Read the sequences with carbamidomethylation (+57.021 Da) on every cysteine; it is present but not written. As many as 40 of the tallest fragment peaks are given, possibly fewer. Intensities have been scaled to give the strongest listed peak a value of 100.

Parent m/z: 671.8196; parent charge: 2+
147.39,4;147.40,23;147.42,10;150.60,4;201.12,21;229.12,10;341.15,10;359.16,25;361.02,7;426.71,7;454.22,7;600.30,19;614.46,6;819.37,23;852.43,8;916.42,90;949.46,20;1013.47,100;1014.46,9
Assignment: DITPPPDTM[+15.9949]SPR [90%]
Mods: oxidation on M9 | Formula: C56H91N15O21S | Intensity explained: 62% | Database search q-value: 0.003 | Residues the ladder does not order: D1-I2, P6-R12
Annotated peaks:
147.39,4 none;147.40,23 none;147.42,10 none;150.60,4 none;201.12,21 a2+;229.12,10 b2+;341.15,10 none;359.16,25 none;361.02,7 none;426.71,7 none;454.22,7 none;600.30,19 none;614.46,6 none;819.37,23 y7+;852.43,8 y8-CH4SO+;916.42,90 y8+;949.46,20 none;1013.47,100 y9+;1014.46,9 none

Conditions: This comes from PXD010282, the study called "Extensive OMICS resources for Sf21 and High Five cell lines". Species listed for the study: Spodoptera frugiperda and Trichoplusia ni. The proteins underwent trypsin digestion. Multiply charged fragments may be listed at their singly charged m/z, since the data were charge-deconvoluted.